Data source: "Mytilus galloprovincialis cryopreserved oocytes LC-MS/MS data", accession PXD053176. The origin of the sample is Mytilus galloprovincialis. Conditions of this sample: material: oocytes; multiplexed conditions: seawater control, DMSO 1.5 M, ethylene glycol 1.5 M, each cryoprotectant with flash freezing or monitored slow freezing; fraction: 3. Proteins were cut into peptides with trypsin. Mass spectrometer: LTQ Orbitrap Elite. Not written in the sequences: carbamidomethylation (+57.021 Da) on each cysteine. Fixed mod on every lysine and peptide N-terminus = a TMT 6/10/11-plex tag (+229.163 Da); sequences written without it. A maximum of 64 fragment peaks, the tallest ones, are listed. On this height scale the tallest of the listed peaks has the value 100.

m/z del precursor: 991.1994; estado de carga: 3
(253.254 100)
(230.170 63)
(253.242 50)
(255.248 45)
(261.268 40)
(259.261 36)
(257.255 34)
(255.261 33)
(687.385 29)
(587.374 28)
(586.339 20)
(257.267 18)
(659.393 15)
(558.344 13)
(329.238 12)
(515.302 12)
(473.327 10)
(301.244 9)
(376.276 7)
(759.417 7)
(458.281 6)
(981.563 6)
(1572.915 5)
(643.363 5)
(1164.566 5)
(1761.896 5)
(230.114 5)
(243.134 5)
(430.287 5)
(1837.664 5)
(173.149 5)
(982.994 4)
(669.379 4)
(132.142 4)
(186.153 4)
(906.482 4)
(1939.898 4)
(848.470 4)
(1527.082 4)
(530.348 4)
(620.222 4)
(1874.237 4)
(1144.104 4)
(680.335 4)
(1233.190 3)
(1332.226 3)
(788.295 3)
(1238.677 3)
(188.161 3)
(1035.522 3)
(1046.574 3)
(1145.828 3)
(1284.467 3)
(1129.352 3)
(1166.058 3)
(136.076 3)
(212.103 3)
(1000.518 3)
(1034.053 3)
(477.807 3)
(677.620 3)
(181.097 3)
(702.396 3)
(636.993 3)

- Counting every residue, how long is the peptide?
  It contains 22 residues.

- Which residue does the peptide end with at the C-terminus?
  It is lysine (K).

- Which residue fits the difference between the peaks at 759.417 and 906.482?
  The spacing comes out at 147.065. That corresponds to phenylalanine (F), residue mass 147.068.

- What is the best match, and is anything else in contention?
  VEGATPPPTKEEIEEFGDGGPK
ID confidence: 99%

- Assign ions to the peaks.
  y_1 (376.28), y_2 (473.33), y_3 (530.35), y_4 (587.37), y_5 (702.40), y_6 (759.42), y_7 (906.48), y_8 (1035.52), y_9 (1164.57), b_1 (329.24), b_2 (458.28), b_3 (515.30), b_4 (586.34), b_5 (687.39), b_5-18 (669.38), a_1 (301.24), a_2 (430.29), a_4 (558.34), a_5 (659.39), internal-GGP (212.10), internal-GAT (230.11), whole tag (230.17)

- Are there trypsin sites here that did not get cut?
  Missed sites: 1, after K10.

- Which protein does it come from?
  Death-associated protein 1 (MGAL_10B084403, A0A8B6H151), residues 34 to 55.

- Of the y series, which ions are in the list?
  y1, y2, y3, y4, y5, y6, y7, y8 and y9.

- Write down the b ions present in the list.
  b1, b2, b3, b4 and b5.